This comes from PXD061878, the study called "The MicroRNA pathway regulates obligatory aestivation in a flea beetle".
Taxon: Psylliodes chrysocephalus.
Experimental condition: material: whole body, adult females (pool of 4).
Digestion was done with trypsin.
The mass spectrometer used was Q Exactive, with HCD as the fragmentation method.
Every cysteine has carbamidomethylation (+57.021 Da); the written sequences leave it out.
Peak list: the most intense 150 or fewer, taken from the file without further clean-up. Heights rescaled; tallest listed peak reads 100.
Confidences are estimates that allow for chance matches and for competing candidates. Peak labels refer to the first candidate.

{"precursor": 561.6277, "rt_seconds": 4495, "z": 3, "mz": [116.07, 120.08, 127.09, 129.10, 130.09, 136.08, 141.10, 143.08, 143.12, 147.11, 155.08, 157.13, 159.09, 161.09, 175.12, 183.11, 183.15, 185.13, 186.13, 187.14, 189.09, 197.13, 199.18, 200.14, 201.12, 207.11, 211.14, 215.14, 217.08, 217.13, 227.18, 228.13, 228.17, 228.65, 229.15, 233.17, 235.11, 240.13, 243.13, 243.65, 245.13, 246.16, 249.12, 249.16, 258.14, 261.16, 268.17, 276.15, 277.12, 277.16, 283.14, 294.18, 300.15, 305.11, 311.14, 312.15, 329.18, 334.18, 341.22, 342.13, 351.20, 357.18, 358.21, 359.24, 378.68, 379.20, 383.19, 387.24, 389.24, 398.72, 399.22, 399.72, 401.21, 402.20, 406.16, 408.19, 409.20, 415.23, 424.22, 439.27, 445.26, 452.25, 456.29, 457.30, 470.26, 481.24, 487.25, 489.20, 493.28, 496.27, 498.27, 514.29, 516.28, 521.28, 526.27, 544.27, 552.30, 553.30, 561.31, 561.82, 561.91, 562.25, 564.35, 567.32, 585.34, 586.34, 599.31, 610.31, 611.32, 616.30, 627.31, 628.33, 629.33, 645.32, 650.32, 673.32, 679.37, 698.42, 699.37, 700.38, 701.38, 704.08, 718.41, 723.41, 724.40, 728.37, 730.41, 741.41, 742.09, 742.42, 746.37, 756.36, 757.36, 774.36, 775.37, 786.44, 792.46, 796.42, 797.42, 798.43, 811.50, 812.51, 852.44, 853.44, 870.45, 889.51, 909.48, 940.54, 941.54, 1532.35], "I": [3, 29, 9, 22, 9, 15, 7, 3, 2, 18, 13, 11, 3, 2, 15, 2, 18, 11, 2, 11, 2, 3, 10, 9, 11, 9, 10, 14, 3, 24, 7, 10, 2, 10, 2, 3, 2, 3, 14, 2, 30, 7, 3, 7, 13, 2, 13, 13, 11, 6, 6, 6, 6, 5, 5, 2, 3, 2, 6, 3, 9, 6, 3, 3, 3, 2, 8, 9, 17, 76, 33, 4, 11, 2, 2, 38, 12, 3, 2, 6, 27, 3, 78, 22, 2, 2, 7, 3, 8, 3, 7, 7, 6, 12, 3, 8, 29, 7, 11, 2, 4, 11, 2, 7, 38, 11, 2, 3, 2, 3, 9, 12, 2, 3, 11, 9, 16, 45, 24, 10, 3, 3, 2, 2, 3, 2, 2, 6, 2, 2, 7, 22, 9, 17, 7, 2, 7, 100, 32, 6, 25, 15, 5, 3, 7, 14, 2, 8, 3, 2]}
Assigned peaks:
- immonium F, 120.08
- a2, 127.09
- y1-H2O, 129.10
- y1-NH3, 130.09
- immonium Y, 136.08
- y1, 147.11
- b2, 155.08
- y2-H2O, 258.14
- b3, 268.17
- y2, 276.15
- y2 isotope, 277.16
- int PLF, 358.21
- a4, 387.24
- y3, 389.24
- y6^2, 398.72
- y6^2 isotope, 399.22
- y6^2 2nd isotope, 399.72
- int PFY, 408.19
- int PFY isotope, 409.20
- b4, 415.23
- int FYI, 424.22
- int PLFE, 487.25
- a5, 516.28
- int LPFY, 521.28
- b5-H2O, 526.27
- b5, 544.27
- y4, 552.30
- int PLFEE, 616.30
- a6, 645.32
- int PFYIE, 650.32
- b6, 673.32
- y5, 699.37
- y5 isotope, 700.38
- y5 2nd isotope, 701.38
- a7, 746.37
- b7-H2O, 756.36
- b7-H2O isotope, 757.36
- b7, 774.36
- b7 isotope, 775.37
- y6, 796.42
- y6 isotope, 797.42
- y6 2nd isotope, 798.43
Call: GPLFEETLPFYIEK (prob. 99%)
Chemical formula: C82H119N15O23
Error: +0.6 ppm
Share of listed intensity explained: 44%
Protein: glutathione transferase (PSYICH_LOCUS1989, A0A9P0G3H6)
Protein's organism: Psylliodes chrysocephalus
Observed mass: 1681.861 Da
Order not shown by the fragments: G1-P2